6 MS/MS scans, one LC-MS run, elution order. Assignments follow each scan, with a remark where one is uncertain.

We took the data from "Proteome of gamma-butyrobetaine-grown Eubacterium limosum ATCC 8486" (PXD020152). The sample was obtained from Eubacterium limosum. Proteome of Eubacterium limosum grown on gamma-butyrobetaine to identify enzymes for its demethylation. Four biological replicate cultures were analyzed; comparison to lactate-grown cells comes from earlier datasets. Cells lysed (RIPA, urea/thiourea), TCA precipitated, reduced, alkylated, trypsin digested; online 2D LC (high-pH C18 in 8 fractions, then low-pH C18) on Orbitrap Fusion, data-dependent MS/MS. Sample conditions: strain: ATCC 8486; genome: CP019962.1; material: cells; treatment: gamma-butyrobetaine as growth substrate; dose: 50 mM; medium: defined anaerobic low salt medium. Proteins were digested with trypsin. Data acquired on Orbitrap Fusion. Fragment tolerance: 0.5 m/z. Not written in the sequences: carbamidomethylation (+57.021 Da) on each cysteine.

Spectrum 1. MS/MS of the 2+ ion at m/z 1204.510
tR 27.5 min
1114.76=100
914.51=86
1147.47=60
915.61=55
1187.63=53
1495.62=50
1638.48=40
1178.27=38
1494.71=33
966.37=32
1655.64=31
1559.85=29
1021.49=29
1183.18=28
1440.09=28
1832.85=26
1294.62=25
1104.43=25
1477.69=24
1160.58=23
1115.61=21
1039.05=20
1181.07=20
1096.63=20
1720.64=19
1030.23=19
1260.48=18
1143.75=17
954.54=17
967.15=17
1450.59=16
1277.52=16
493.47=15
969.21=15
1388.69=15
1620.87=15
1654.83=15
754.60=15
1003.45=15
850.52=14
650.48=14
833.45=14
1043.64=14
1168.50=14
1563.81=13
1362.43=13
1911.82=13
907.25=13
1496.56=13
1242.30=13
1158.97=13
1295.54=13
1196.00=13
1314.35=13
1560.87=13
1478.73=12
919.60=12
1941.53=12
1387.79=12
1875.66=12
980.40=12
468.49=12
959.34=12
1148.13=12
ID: NSN(+0.98)CVNCGNCIAECPTGALAPK
Reliability: 60%
Lower-ranked matches: NSNCVNCGN(+0.98)CIAECPTGALAPK 20%; N(+0.98)SNCVNCGNCIAECPTGALAPK 15%
Too few site-determining ions to place the modification firmly.
Identified fragments (top candidate):
- 754.60: y(8)+
- 833.45: b(7)-NH3+
- 850.52: b(7)+
- 907.25: b(8)+
- 914.51: y(9)+
- 915.61: y(9)+ 13C
- 966.37: y(18)++
- 1003.45: b(9)-H2O+
- 1021.49: b(9)+
- 1043.64: y(10)+
- 1096.63: y(11)-H2O+
- 1104.43: y(20)++
- 1114.76: y(11)+
- 1115.61: y(11)+ 13C
- 1147.47: y(21)++
- 1277.52: b(11)-NH3+
- 1294.62: b(11)+
- 1295.54: b(11)+ 13C
- 1387.79: y(13)+
- 1477.69: b(13)-NH3+
- 1478.73: b(13)-NH3+ 13C
- 1494.71: b(13)+
- 1654.83: b(14)+
- 1832.85: y(17)+

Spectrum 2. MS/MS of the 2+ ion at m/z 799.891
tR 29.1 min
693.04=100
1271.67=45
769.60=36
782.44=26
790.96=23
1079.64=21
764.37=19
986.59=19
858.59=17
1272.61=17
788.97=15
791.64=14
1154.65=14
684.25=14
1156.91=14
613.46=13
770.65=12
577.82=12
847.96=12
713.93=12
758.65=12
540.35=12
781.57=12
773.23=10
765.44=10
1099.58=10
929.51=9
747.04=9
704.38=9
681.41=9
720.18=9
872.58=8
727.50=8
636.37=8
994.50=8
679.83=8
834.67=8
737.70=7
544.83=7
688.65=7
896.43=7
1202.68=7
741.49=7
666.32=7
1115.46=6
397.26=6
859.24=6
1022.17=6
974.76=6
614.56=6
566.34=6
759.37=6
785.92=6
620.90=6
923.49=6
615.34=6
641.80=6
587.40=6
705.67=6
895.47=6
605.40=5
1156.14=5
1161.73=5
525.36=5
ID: TLIN(+0.98)GLQMNTDYSK
Reliability: 98%
Modifications: deamidation on N4; Organism: Eubacterium limosum
Identified fragments:
- 397.26: y(3)+
- 613.46: y(5)+ or b(6)+
- 693.04: y(12)++
- 727.50: y(6)+
- 741.49: b(7)+
- 790.96: parent-H2O++
- 858.59: y(7)+
- 872.58: b(8)+
- 986.59: y(8)+
- 1099.58: y(9)+
- 1202.68: b(11)+
- 1271.67: y(11)+
- 1272.61: y(11)+ 13C

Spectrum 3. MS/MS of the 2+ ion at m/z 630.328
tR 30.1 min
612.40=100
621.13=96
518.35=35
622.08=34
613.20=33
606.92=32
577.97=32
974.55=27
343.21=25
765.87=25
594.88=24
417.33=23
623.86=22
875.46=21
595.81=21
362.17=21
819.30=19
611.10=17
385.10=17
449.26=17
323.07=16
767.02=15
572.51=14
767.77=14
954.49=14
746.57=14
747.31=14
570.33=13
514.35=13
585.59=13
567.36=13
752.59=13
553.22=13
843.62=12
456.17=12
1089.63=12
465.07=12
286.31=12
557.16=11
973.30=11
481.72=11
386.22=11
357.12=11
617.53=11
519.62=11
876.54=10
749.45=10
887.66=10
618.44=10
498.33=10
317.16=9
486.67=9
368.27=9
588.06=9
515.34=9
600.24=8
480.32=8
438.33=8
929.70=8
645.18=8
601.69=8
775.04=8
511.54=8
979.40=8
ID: GLN(+0.98)VEEVTELR
Reliability: 98%
Modifications: deamidation on N3; Organism: Eubacterium limosum
Identified fragments:
- 286.31: b(3)+
- 368.27: b(4)-NH3+
- 385.10: b(4)+
- 417.33: y(3)+
- 438.33: y(7)++
- 514.35: b(5)+
- 518.35: y(4)+
- 601.69: y(10)++
- 617.53: y(5)+
- 621.13: parent-H2O++
- 746.57: y(6)+
- 875.46: y(7)+
- 876.54: y(7)+ 13C
- 954.49: b(9)-H2O+
- 974.55: y(8)+
- 1089.63: y(9)+

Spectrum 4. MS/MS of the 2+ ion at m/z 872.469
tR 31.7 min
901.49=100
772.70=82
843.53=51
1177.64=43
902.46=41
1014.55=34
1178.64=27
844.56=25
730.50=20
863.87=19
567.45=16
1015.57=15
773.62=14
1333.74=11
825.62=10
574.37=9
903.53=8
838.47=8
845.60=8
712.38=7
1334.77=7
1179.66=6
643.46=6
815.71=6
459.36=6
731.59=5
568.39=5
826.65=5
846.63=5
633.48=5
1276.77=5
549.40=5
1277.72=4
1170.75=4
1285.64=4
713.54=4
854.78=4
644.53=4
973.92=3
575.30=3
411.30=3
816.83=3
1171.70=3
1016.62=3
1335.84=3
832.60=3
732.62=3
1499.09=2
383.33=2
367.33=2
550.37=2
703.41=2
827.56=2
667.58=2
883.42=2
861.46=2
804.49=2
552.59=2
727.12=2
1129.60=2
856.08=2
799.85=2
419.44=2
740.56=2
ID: LSPIGVYIPTEN(+0.98)NVAR
Reliability: 98%
Modifications: deamidation on N12
Identified fragments:
- 383.33: a(4)+
- 411.30: b(4)+
- 459.36: y(4)+
- 549.40: b(6)-H2O+
- 567.45: b(6)+
- 568.39: b(6)+ 13C
- 574.37: y(5)+
- 575.30: y(5)+ 13C
- 667.58: y(12)++
- 703.41: y(6)+
- 712.38: b(7)-H2O+
- 713.54: b(7)-H2O+ 13C
- 730.50: b(7)+
- 731.59: b(7)+ 13C
- 772.70: y(14)++
- 804.49: y(7)+
- 825.62: b(8)-H2O+
- 826.65: b(8)-H2O+ 13C
- 843.53: b(8)+
- 844.56: b(8)+ 13C
- 883.42: y(8)-H2O+
- 901.49: y(8)+
- 902.46: y(8)+ 13C
- 1014.55: y(9)+
- 1015.57: y(9)+ 13C
- 1170.75: b(11)+
- 1171.70: b(11)+ 13C
- 1177.64: y(10)+
- 1178.64: y(10)+ 13C
- 1276.77: y(11)+
- 1277.72: y(11)+ 13C
- 1285.64: b(12)+
- 1333.74: y(12)+
- 1334.77: y(12)+ 13C

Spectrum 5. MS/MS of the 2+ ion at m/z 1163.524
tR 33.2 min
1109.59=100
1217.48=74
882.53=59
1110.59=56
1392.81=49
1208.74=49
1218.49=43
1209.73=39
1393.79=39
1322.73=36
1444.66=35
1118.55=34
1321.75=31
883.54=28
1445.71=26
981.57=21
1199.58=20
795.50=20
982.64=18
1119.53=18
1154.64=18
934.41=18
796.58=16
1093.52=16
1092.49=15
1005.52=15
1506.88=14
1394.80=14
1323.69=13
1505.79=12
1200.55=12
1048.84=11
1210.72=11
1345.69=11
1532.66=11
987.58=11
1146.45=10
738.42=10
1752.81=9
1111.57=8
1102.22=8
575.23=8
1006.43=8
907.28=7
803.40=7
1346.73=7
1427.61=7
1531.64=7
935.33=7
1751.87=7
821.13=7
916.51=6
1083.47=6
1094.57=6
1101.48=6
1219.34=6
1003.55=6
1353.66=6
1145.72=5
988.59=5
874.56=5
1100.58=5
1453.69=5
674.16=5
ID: DN(+0.98)CEDGEIALVQVSGYDAEIK
Reliability: 85%
Lower-ranked matches: none of these 15%
Modifications: deamidation on N2; Organism: Eubacterium limosum
Identified fragments:
- 575.23: y(5)+
- 674.16: b(6)-H2O+
- 738.42: y(6)+
- 795.50: y(7)+
- 803.40: b(7)-H2O+
- 882.53: y(8)+
- 883.54: y(8)+ 13C
- 916.51: b(8)-H2O+
- 934.41: b(8)+
- 935.33: b(8)+ 13C
- 981.57: y(9)+
- 1005.52: b(9)+
- 1006.43: b(9)+ 13C
- 1048.84: y(19)++
- 1100.58: b(10)-H2O+
- 1101.48: b(10)-NH3+
- 1109.59: y(10)+
- 1110.59: y(10)+ 13C
- 1118.55: b(10)+
- 1119.53: b(10)+ 13C
- 1154.64: parent-H2O++
- 1199.58: b(11)-H2O+
- 1208.74: y(11)+
- 1209.73: y(11)+ 13C
- 1217.48: b(11)+
- 1218.49: b(11)+ 13C
- 1321.75: y(12)+
- 1345.69: b(12)+
- 1346.73: b(12)+ 13C
- 1392.81: y(13)+
- 1393.79: y(13)+ 13C
- 1427.61: b(13)-NH3+
- 1444.66: b(13)+
- 1445.71: b(13)+ 13C
- 1505.79: y(14)+
- 1506.88: y(14)+ 13C
- 1531.64: b(14)+
- 1751.87: b(16)+
- 1752.81: b(16)+ 13C

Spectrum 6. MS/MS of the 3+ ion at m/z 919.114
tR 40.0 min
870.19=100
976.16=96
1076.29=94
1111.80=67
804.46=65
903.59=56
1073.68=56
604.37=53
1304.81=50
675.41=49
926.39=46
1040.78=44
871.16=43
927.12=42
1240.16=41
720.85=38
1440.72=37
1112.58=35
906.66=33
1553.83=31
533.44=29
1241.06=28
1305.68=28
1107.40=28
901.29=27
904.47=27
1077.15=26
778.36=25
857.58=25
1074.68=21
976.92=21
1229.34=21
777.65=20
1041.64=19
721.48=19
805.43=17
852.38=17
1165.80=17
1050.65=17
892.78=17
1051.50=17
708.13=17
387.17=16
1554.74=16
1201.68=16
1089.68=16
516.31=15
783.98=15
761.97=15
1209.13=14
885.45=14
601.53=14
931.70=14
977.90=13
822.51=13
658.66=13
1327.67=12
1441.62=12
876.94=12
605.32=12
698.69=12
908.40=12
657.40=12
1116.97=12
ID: YAVGAFNVNDM(+15.99)EIIQGIVEAAQEEK picked at isotope +1
Reliability: 90%
Modifications: oxidation on M11
Identified fragments:
- 387.17: y(3)-H2O+
- 516.31: y(4)-NH3+
- 533.44: y(4)+
- 601.53: y(11)++
- 604.37: y(5)+
- 605.32: y(5)+ 13C
- 657.40: y(6)-H2O+
- 675.41: y(6)+
- 720.85: b(13)++
- 777.65: b(14)++
- 804.46: y(7)+
- 822.51: b(8)+
- 852.38: y(15)++
- 870.19: b(16)++
- 885.45: y(8)-H2O+
- 903.59: y(8)+
- 904.47: y(8)+ 13C
- 926.39: b(17)++
- 976.16: b(18)++
- 1040.78: b(19)++
- 1073.68: y(10)+ or y(19)++
- 1076.29: b(20)++
- 1111.80: b(21)++
- 1201.68: y(11)+
- 1240.16: b(23)++
- 1304.81: b(24)++
- 1327.67: b(12)+
- 1440.72: b(13)+
- 1441.62: b(13)+ 13C
- 1553.83: b(14)+
- 1554.74: b(14)+ 13C